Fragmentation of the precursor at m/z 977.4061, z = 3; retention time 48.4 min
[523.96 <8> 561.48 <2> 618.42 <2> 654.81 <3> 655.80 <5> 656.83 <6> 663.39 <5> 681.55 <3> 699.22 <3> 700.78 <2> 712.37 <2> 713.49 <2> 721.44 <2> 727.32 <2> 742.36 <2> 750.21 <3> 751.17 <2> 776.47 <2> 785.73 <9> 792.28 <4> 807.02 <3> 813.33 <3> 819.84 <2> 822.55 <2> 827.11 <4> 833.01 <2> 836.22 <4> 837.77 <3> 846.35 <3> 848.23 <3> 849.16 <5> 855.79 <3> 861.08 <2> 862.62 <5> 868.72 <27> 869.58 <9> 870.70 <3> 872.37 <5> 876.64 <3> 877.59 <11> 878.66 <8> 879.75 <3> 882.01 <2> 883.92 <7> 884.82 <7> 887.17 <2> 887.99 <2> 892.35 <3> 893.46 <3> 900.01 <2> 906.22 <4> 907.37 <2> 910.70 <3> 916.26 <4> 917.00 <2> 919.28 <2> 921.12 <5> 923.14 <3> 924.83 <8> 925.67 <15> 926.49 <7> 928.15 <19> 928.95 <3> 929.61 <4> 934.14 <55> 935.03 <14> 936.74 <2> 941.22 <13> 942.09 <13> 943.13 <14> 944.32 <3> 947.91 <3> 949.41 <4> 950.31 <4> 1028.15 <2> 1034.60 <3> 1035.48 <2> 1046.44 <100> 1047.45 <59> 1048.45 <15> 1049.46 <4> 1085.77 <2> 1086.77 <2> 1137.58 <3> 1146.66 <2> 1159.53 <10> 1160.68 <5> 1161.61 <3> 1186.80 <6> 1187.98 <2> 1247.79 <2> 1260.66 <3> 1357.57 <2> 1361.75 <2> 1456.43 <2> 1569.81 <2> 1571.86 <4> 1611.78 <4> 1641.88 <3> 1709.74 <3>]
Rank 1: DES(ph)GFPKPPSYNVATTLPSY(ph)DEAER, probability 0.45; DESGFPKPPSY(ph)NVATTLPSY(ph)DEAER, probability 0.40; DESGFPKPPS(ph)YNVATTLPSY(ph)DEAER, probability 0.10
The site of the modification is ambiguous.
Precursor neutral mass: 2929.196 Da
Annotated peaks (best match):
* 949.41 = y(7)
* 1046.44 = y(8)
* 523.96 = y(8)(2+)
* 1159.53 = y(9)
* 1569.81 = b(14)
* 785.73 = b(14)(2+)
* 943.13 = b(17)(2+)
* 877.59 = b(16)-18(2+)
* 934.14 = b(17)-18(2+)
* 1047.45 = y(8) iso1
* 1160.68 = y(9) iso1

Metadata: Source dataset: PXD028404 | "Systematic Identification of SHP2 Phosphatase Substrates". The specimen is from Homo sapiens. Recorded for this sample: strain: HEK293 SHP2 knockout; material: cells; genotype: SHP2 C459S/D425A substrate-trapping mutant; treatment: EGF; extract: global, PT66 phosphotyrosine antibody and PolyMAC enrichment. Proteolytic enzyme: trypsin. Acquisition: CID on LTQ Orbitrap Velos. Fragment masses are of low resolution, good to about 0.5 m/z.